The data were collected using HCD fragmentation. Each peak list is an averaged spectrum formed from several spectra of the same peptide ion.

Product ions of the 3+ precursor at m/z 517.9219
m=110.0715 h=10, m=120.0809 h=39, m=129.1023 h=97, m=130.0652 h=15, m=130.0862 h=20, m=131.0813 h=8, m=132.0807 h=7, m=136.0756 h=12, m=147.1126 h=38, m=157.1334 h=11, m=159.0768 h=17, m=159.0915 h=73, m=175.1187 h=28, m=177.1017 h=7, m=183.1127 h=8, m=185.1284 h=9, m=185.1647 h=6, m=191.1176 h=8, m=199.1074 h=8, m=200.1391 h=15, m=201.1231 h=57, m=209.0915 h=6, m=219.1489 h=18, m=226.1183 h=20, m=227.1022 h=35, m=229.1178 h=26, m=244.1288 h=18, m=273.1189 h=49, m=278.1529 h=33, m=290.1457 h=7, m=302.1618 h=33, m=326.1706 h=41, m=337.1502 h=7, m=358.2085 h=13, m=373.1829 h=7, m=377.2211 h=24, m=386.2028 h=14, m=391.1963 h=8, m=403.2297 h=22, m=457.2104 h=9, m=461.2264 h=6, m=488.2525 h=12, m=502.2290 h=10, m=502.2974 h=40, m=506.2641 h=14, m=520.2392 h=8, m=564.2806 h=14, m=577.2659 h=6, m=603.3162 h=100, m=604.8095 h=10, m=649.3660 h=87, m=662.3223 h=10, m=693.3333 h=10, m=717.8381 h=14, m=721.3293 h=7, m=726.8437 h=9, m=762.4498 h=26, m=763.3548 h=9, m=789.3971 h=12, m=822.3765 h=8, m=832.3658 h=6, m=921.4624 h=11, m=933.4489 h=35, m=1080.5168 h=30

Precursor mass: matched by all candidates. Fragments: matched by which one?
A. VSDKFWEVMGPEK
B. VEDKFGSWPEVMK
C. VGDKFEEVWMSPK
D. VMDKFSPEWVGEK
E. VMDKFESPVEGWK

B (VEDKFGSWPEVMK). b and y ion matches: 5 for A, 14 for B, 2 for C, 2 for D and 2 for E.

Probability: 99%
Fragment ions:
immonium F 120.0809
y1-H2O 129.1023
y1-NH3 130.0862
y1 147.1126
immonium W 159.0915
internal PE-CO 199.1074
a2 201.1231
internal PE-H2O 209.0915
internal PE 227.1022
b2 229.1178
internal DK 244.1288
y2 278.1529
y5++ 302.1618
internal PEV 326.1706
b7-H2O++ 373.1829
y3 377.2211
internal DKF 391.1963
internal PEVM 457.2104
y4-H2O 488.2525
y4 506.2641
internal EDKF 520.2392
y5 603.3162
y10++ 604.8095
y11++ 662.3223
y12-H2O++ 717.8381
y12++ 726.8437
b7 763.3548
y6 789.3971
y8 933.4489
y9 1080.5168